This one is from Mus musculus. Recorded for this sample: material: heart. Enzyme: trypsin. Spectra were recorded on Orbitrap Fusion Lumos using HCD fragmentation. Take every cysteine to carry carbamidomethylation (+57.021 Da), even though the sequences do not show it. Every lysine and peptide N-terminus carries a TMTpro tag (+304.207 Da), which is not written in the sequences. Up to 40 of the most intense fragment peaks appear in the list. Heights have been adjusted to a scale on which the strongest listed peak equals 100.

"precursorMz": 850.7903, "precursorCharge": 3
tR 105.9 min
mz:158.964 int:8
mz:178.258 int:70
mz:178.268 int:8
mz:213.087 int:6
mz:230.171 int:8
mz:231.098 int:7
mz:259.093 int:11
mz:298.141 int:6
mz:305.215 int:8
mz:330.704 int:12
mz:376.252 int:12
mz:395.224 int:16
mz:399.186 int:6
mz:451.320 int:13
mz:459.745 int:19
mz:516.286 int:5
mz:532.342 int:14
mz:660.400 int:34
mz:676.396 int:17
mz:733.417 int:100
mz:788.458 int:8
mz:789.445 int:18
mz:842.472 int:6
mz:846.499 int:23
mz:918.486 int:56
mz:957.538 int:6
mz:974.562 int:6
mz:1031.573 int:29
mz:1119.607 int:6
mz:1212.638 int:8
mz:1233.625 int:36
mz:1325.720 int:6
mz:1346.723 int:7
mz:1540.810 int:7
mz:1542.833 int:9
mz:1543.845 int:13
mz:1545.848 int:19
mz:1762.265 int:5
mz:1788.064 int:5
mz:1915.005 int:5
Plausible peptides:
* NLQEEISDLTEQLGE[Dehydrated]GGK | probable, 85%
PTMs: dehydration on E15
Calculated monoisotopic mass: 2549.3470 Da
Intensity explained: 59%
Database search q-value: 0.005
From protein: Myosin-6 (Myh6, Q02566)
Protein positions: 1506-1523
Species: Mus musculus
Order not shown by the fragments: N1-L2, S7-D8, T10-E11, E15-G17
Peak identities: y1 (451.320), y4 (676.396), y5 (733.417), y6 (846.499), y7 (974.562), b2 (532.342), b3 (660.400), b4 (789.445), b5 (918.486), b6 (1031.573), b8 (1233.625), b9 (1346.723), y7-NH3 (957.538), internal TE-H2O (213.087), internal TE (231.098), internal EE (259.093), tag ion (305.215)